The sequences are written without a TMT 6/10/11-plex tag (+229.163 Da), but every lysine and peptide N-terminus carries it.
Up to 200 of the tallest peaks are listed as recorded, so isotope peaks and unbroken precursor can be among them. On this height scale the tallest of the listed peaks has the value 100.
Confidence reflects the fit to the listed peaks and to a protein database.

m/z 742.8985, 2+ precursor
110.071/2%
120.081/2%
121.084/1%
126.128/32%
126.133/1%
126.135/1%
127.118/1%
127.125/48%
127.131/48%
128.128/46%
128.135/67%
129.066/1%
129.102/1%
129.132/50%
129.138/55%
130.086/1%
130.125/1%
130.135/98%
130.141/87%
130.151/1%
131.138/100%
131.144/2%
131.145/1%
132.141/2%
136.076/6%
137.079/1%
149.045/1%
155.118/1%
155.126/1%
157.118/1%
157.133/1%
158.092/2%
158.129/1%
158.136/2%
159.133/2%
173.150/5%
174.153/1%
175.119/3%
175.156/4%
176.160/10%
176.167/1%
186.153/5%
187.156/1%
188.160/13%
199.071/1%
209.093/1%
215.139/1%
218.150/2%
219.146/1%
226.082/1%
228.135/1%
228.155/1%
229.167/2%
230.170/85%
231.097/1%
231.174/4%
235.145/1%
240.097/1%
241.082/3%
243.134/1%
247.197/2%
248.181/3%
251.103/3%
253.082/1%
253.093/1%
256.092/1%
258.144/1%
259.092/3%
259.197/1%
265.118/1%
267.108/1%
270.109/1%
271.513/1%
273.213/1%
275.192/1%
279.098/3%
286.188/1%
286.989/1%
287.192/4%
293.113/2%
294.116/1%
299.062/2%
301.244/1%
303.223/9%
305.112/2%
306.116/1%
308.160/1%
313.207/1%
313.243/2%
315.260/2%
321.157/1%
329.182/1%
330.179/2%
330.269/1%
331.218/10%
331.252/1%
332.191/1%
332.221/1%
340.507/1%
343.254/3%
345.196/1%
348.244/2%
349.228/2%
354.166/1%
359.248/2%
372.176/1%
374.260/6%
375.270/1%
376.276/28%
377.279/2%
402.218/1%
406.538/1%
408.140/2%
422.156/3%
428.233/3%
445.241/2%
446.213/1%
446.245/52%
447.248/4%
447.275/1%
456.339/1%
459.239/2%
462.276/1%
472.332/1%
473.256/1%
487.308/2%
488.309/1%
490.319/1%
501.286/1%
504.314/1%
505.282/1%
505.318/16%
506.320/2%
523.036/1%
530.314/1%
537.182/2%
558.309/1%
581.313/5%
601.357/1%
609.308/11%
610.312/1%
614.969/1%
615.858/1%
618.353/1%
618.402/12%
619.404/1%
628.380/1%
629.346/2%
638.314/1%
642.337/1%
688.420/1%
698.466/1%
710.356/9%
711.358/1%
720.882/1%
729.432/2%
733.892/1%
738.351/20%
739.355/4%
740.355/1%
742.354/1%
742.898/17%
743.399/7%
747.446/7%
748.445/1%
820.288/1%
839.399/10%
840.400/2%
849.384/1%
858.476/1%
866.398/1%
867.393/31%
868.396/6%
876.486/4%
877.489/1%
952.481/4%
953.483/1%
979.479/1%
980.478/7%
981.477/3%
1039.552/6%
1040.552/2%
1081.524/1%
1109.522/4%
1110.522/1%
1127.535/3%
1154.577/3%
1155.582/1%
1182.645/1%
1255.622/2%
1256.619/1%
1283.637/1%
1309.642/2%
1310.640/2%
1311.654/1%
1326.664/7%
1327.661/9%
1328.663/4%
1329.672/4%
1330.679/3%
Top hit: TDYEEIEK
Assignment confidence: secure
Elemental formula: C60[13C]8H107N11[15N]2O23
Monoisotopic mass: 1483.7812 Da
Precursor mass error: +0.8 ppm
Share of listed intensity explained: 85%
Bonds covered: 7 of 7
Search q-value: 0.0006
Measured neutral mass: 1483.782 Da
Peptide ends: one end was not made by the enzyme
Peak annotations: 131.14 -> reporter; 130.14 -> reporter; 130.14 -> reporter; 230.17 -> whole tag; 128.14 -> reporter; 129.14 -> reporter; 446.25 -> b2; 129.13 -> reporter; 127.13 -> reporter; 127.13 -> reporter; 128.13 -> reporter; 126.13 -> reporter; 867.39 -> b5; 376.28 -> y1; 738.35 -> b4; 742.90 -> precursor++; 505.32 -> y2; 618.40 -> y3; 609.31 -> b3; 331.22 -> b1; 839.40 -> a5; 303.22 -> a1; 710.36 -> a4; 743.40 -> precursor++ iso1; 747.45 -> y4; 980.48 -> b6; 1039.55 -> y6; 868.40 -> b5 iso1; 136.08 -> Y immonium; 581.31 -> a3; 1109.52 -> b7; 739.36 -> b4 iso1; 876.49 -> y5; 447.25 -> b2 iso1; 231.17 -> whole tag iso1; 952.48 -> a6; 279.10 -> DY internal; 251.10 -> DY-CO internal; 241.08 -> EE-H2O internal; 1154.58 -> y7; 259.09 -> EE internal; 422.16 -> YEE internal; 981.48 -> b6 iso1; 428.23 -> b2-H2O; 1040.55 -> y6 iso1; 293.11 -> YE internal; 377.28 -> y1 iso1; 729.43 -> y4-H2O; 487.31 -> y2-H2O; 408.14 -> DYE internal; 840.40 -> a5 iso1; 537.18 -> DYEE internal; 506.32 -> y2 iso1; 132.14 -> reporter iso1; 359.25 -> y1-NH3; 131.14 -> reporter; 619.40 -> y3 iso1; 858.48 -> y5-H2O; 265.12 -> YE-CO internal; 953.48 -> a6 iso1; 131.15 -> reporter; 610.31 -> b3 iso1; 332.22 -> b1 iso1; 126.13 -> reporter; 849.38 -> b5-H2O; 1155.58 -> y7 iso1; 733.89 -> precursor-H2O++; 243.13 -> EI internal; 372.18 -> EEI internal; 1081.52 -> a7; 1110.52 -> b7 iso1; 711.36 -> a4 iso1; 748.45 -> y4 iso1; 231.10 -> EE-CO internal; 215.14 -> EI-CO internal; 354.17 -> EEI-H2O internal; 877.49 -> y5 iso1; 488.31 -> y2-H2O iso1; 740.36 -> b4 iso2; 294.12 -> YE internal iso1; 127.12 -> reporter; 137.08 -> Y immonium iso1; 126.14 -> reporter

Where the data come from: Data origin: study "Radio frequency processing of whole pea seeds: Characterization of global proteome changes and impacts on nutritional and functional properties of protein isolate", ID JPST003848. The sample was taken from Lathyrus oleraceus subsp. oleraceus. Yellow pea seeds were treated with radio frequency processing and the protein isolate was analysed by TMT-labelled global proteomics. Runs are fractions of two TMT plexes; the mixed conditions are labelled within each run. Experimental condition: material: seed protein isolate. The peptides come from proteins digested with trypsin. MS instrument: Q Exactive | fragmentation: HCD.